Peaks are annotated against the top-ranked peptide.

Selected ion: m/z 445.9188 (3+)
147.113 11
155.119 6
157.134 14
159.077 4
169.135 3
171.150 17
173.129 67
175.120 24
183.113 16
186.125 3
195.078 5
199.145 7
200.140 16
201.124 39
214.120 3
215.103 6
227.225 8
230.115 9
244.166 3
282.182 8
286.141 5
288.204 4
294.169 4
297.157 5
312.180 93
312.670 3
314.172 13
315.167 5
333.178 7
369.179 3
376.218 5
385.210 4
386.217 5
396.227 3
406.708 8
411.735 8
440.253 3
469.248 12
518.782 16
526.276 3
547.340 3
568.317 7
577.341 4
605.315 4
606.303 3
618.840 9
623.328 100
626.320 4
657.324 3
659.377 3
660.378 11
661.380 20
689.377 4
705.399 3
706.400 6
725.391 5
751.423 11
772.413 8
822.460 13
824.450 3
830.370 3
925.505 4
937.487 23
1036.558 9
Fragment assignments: 175.120 [y1] | 312.180 [y2] | 526.276 [y4] | 623.328 [y5] | 751.423 [y6] | 376.218 [y6^2+] | 822.460 [y7] | 411.735 [y7^2+] | 937.487 [y8] | 469.248 [y8^2+] | 1036.558 [y9] | 518.782 [y9^2+] | 568.317 [y10^2+] | 618.840 [y11^2+] | 201.124 [b2] | 294.169 [y2-H2O] | 605.315 [y5-H2O] | 606.303 [y5-NH3] | 183.113 [b2-H2O] | 282.182 [b3-H2O] | 173.129 [a2] | 171.150 [VV-CO internal] | 199.145 [VV internal] | 200.140 [AK internal] | 215.103 [VD internal] | 286.141 [VDA internal] | 314.172 [VVD internal] | 315.167 [DAK internal] | 385.210 [VVDA internal] | 440.253 [KPVD internal]
Possible identities:
1. VTVVDAKPVDHR - confident
Modifications: none; Chemical formula: C58H98N18O18; Monoisotopic mass: 1334.7306 Da; Precursor error: +2.9 ppm; Neutral mass: 1334.735 Da

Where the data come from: The sample material stems from Danio rerio. The digestion used trypsin. Spectra were acquired by HCD fragmentation.